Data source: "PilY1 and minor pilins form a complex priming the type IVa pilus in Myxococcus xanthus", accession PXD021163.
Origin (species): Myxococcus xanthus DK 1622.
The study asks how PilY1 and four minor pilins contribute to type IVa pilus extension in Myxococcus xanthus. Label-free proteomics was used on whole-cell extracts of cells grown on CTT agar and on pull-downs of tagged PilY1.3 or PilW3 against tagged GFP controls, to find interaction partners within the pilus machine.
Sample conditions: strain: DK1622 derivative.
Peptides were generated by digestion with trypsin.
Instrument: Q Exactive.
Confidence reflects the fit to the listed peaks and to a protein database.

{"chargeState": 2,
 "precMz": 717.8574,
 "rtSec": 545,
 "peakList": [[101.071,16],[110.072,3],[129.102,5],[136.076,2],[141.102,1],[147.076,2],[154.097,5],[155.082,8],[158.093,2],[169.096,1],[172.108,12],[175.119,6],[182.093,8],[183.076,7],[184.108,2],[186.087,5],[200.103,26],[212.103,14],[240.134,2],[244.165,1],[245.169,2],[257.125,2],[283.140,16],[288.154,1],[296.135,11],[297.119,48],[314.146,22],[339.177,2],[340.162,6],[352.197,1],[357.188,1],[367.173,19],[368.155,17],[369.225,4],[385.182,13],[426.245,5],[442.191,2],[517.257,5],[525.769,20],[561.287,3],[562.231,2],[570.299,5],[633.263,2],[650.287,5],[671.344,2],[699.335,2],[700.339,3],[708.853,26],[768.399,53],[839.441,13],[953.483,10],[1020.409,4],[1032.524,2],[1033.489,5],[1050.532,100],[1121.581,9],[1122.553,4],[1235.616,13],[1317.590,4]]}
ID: QANAPNAPTGSGPPR
ID confidence: 99%
PTMs: none
Chemical formula: C59H95N21O21
Theoretical neutral mass: 1433.7011 Da
Precursor error: -0.6 ppm
Matched intensity: 90%
Cleavages seen: 11 of 14
Measured neutral mass: 1433.700 Da
Fragment matches:
101.071	a1
141.102	internal AP-CO
155.082	internal GP
158.093	y1-NH3
169.096	internal AP
172.108	a2
175.119	y1
182.093	b2-H2O
183.076	b2-NH3
184.108	internal PN-CO
186.087	internal AN
200.103	b2
212.103	internal PN
257.125	internal ANA
283.140	internal NAP
296.135	b3-H2O
297.119	b3-NH3
314.146	b3
352.197	y3-NH3
357.188	a4
367.173	b4-H2O
368.155	b4-NH3
369.225	y3
385.182	b4
426.245	y4
517.257	y11-NH3²⁺
525.769	y11²⁺
561.287	y12²⁺
570.299	y6
650.287	b7-NH3
671.344	y7
708.853	precursor-H2O²⁺
768.399	y8
839.441	y9
953.483	y10
1032.524	y11-H2O
1050.532	y11
1121.581	y12
1235.616	y13